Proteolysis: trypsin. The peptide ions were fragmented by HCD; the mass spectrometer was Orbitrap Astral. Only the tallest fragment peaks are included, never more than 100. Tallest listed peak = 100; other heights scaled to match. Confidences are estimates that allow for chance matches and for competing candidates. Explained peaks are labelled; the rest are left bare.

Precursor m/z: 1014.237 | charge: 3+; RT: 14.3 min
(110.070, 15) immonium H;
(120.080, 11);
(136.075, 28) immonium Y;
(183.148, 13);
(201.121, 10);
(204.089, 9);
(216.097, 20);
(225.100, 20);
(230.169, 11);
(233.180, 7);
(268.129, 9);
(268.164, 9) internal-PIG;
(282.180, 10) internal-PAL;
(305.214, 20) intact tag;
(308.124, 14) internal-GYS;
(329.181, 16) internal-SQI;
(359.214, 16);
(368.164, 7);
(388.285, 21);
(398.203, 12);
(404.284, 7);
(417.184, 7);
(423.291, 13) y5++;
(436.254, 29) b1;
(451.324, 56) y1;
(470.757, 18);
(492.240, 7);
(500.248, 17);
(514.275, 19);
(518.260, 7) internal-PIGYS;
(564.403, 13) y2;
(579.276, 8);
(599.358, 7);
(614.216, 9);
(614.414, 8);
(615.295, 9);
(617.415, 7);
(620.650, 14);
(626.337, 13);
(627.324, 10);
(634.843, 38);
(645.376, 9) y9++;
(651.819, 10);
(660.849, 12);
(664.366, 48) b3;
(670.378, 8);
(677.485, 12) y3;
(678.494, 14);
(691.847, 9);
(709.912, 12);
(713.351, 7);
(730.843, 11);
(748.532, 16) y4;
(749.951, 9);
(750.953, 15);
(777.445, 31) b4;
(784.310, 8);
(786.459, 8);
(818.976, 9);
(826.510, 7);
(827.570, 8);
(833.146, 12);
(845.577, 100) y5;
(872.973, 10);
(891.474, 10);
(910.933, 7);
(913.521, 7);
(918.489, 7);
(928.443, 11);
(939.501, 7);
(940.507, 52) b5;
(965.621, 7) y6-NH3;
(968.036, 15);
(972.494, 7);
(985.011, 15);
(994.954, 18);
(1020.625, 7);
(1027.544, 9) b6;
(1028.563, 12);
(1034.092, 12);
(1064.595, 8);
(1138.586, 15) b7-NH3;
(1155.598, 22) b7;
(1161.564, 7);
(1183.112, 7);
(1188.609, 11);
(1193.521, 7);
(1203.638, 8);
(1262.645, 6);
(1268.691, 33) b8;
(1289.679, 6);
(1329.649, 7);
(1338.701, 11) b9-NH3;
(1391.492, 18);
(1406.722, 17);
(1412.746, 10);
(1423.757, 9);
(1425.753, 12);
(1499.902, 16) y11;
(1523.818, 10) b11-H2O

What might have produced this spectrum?
1) (tmtpro)-MLDLYSQISSVPIGYSHPALLK(tmtpro) (very high)

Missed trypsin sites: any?
None were missed.

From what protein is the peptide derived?
4-aminobutyrate aminotransferase, mitochondrial (ABAT, P80404), residues 93 to 114.

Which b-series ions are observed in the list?
b1, b3, b4, b5, b6, b7 and b8.

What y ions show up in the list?
y1, y2, y3, y4, y5, y9 and y11.